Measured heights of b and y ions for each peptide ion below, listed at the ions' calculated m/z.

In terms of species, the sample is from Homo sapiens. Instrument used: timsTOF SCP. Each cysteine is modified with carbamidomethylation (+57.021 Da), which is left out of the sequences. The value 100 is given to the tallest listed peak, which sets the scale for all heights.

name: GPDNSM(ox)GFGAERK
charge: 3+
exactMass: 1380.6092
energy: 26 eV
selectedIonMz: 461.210
MZ: [382.71,384.15,432.26,471.18,503.29,556.76,560.32,614.27,618.22,618.26,675.24,707.38,764.40]
y: [77,48,100,56,47,69,92,93,31,82,19,39,30]
annotation: ["y7++","b4","y3","b5","y4","y10++","y5","y11++","b6","b12++","b7","y6","y7"]

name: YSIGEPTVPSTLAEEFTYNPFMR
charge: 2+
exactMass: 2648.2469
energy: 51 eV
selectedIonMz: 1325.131
MZ: [550.25,550.28,647.30,664.32,847.42,928.43,1031.50]
y: [96,63,58,83,77,76,100]
annotation: ["b5","y4","b6","y5","b8","y7","b10"]

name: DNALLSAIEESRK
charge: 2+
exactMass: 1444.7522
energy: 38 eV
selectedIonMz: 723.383
MZ: [230.08,301.11,414.20,519.29,527.28,614.31,648.33,761.42,832.45,919.48,1032.57,1145.65]
y: [42,27,100,31,30,27,28,20,20,38,26,19]
annotation: ["b2","b3","b4","y4","b5","b6","y5","y6","y7","y8","y9","y10"]

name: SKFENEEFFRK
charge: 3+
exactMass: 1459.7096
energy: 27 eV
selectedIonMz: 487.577
MZ: [299.18,303.21,363.20,363.70,450.28,485.24,492.25,549.76,597.35,606.29,623.30,687.35,726.39,735.33,855.44,864.37,969.48]
y: [46,71,37,61,48,52,25,41,100,16,75,49,30,51,70,41,20]
annotation: ["y4++","y2","b3","y5++","y3","y7++","b4","y8++","y4","b5","y9++","y10++","y5","b6","y6","b7","y7"]

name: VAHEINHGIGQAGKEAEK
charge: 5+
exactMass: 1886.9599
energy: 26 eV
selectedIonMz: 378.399
MZ: [276.16,308.17,347.19,366.70,401.20,429.71,437.21,459.24,476.24,550.30,604.33,612.82,614.32,661.35,664.34,732.39,771.39]
y: [7,60,100,80,80,58,59,66,85,95,31,91,38,46,54,74,65]
annotation: ["y2","b3","y3","y7++","b7++","b8++","b4","y9++","y4","b5","y5","y12++","b12++","y6","b6","y7","b15++"]

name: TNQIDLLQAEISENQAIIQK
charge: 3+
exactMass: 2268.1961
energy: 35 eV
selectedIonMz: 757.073
MZ: [472.26,501.34,572.27,572.38,636.84,685.35,700.44,798.44,814.48,997.53,1030.55,1143.64]
y: [94,72,75,83,50,100,62,73,79,23,36,54]
annotation: ["y8++","y4","b5","y5","y11++","b6","y6","b7","y7","b9","y9","y10"]

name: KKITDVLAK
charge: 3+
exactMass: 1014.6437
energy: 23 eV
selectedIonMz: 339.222
MZ: [218.15,257.20,331.23,370.28,430.30,471.33,586.36,646.38,685.42,798.51]
y: [68,53,100,60,40,40,48,62,51,50]
annotation: ["y2","b2","y3","b3","y4","b4","b5","y6","b6","b7"]

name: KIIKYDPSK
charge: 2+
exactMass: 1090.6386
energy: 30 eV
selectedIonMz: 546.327
MZ: [331.20,355.27,446.22,646.43,737.38,761.46,850.47,963.55]
y: [63,70,72,38,100,77,53,67]
annotation: ["y3","b3","y4","b5","y6","b6","y7","y8"]

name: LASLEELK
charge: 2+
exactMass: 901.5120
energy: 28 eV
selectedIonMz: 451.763
MZ: [260.20,272.16,389.24,518.28,631.37,643.33,718.40,756.41,789.44]
y: [61,14,75,51,22,26,54,35,100]
annotation: ["y2","b3","y3","y4","y5","b6","y6","b7","y7"]